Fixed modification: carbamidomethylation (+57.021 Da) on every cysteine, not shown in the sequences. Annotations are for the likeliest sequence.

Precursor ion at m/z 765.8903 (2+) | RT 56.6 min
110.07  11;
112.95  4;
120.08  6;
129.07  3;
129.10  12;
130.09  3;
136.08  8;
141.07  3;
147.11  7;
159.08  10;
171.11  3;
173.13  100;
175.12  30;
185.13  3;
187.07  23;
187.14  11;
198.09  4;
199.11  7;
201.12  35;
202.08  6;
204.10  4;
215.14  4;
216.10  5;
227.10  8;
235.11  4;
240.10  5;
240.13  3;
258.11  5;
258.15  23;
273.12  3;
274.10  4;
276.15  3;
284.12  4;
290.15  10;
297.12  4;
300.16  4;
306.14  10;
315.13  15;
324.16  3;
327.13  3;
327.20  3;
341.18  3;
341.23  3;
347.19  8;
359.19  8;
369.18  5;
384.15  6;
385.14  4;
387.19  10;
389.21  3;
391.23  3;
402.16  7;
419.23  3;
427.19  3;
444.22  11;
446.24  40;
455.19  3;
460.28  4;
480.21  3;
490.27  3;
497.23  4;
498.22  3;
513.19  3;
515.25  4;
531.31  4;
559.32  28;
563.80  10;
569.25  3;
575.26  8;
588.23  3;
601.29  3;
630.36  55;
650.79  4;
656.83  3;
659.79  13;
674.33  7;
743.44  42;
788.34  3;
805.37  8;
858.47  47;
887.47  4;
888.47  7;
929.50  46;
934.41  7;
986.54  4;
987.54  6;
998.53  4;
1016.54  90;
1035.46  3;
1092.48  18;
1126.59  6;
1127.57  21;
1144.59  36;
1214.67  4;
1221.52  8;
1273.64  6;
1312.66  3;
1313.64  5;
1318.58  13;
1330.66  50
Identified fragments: [(175.12, "y1 +R"), (290.15, "y2 +D"), (389.21, "y3 +V"), (446.24, "y4 +G"), (559.32, "y5 +L"), (630.36, "y6 +A"), (743.44, "y7 +I"), (858.47, "y8 +D"), (929.50, "y9 +A"), (1016.54, "y10 +S"), (1144.59, "y11 +Q"), (1273.64, "y12 +E"), (1330.66, "y13 +G"), (201.12, "b2 +SI"), (258.15, "b3 +G"), (387.19, "b4 +E"), (515.25, "b5 +Q"), (788.34, "b8 +SAD"), (273.12, "y2-17"), (998.53, "y10-18"), (1126.59, "y11-18"), (1127.57, "y11-17"), (563.80, "y11-18^2"), (1312.66, "y13-18"), (1313.64, "y13-17"), (656.83, "y13-18^2"), (240.13, "b3-18"), (369.18, "b4-18"), (497.23, "b5-18"), (498.22, "b5-17"), (173.13, "a2"), (359.19, "a4"), (141.07, "int(SA-18)"), (159.08, "int(SA)"), (171.11, "int(IG)"), (185.13, "int(IA)"), (187.07, "int(GE)"), (198.09, "int(QS-18)"), (216.10, "int(QS)"), (240.10, "int(EQ-18)"), (258.11, "int(EQ)"), (274.10, "int(SAD)"), (297.12, "int(GEQ-18)"), (300.16, "int(IGE)"), (315.13, "int(GEQ)"), (402.16, "int(GEQS)")]
Proposed sequence: SIGEQSADIALGVDR - high
Elemental formula: C63H107N19O25
Mass error: -1.6 ppm
Intensity explained: 73%
Bond coverage: 13 of 14
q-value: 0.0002

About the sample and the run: Digestion: trypsin. Acquisition details: instrument Orbitrap Exploris 480, fragmentation HCD.